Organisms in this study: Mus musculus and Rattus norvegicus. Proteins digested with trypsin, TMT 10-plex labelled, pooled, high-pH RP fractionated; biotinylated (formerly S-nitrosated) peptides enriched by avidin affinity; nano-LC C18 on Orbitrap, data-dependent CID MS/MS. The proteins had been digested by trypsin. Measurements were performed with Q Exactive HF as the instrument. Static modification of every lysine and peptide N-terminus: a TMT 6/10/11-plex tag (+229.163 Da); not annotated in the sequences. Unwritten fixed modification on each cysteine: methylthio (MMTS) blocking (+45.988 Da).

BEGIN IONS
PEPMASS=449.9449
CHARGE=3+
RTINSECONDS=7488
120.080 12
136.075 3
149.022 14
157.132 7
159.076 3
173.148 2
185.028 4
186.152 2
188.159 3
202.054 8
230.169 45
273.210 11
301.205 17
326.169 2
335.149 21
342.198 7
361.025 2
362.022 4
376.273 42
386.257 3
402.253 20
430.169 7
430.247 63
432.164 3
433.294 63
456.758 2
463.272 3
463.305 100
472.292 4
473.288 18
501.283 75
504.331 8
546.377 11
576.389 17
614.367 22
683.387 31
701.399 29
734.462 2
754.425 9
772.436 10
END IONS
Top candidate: AEAISALSK
Confidence in the match: firm, 99%
Close rivals: none
PTMs: only the fixed ones | Share of listed intensity explained: 72% | Bond coverage: 8 of 8 | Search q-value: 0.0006 | Precursor neutral mass: 1346.813 Da | Residues whose order the peaks leave open: none
Interpreted peaks:
ion	m/z
internal-SA	159.08
cleaved tag	230.17
a1	273.21
b1	301.21
y1	376.27
a2	402.25
b2	430.25
y2	463.31
a3	473.29
b3	501.28
y3	576.39
b4	614.37
b5-18	683.39
b5	701.40
y5	734.46
b6-18	754.43
b6	772.44